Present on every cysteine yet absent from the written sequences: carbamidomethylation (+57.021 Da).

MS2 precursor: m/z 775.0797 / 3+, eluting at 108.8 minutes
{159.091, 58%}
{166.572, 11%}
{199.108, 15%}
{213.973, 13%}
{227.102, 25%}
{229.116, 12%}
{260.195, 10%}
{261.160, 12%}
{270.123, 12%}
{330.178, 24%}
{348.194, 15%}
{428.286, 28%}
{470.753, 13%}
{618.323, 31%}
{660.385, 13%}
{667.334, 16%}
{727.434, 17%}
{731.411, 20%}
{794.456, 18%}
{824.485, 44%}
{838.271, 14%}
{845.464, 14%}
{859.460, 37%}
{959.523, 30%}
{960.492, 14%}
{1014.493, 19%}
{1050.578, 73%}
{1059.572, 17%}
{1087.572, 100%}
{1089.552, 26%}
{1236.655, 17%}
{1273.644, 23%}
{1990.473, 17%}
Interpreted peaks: b10 1087.572; y10 1050.578; W immonium 159.091; y8 824.485; b8 859.460; b6 618.323; y4 428.286; int. PE 227.102; b11 1273.644; b7 731.411; a10 1059.572; y7 727.434; y11 1236.655; int. PE-CO 199.108; int. VE 229.116; y2 260.195
Leading candidate: RSSVSTIQVEWPEPDLAPAIK
Est. probability: 90%
Also possible: none found
Mods: none; Monoisotopic mass: 2322.2220 Da; Cleavages seen: 9 of 20; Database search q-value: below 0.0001; Neutral mass: 2322.217 Da; Order taken from the database: R1-T6, V9-E10, P12-E13, D15-A17, P18-A19, I20-K21

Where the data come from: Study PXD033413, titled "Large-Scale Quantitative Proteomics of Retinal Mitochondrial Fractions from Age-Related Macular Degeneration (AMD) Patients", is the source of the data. In terms of species, the sample is from Homo sapiens. Digestion protease: trypsin. Tandem mass spectra were obtained on Orbitrap Fusion Lumos.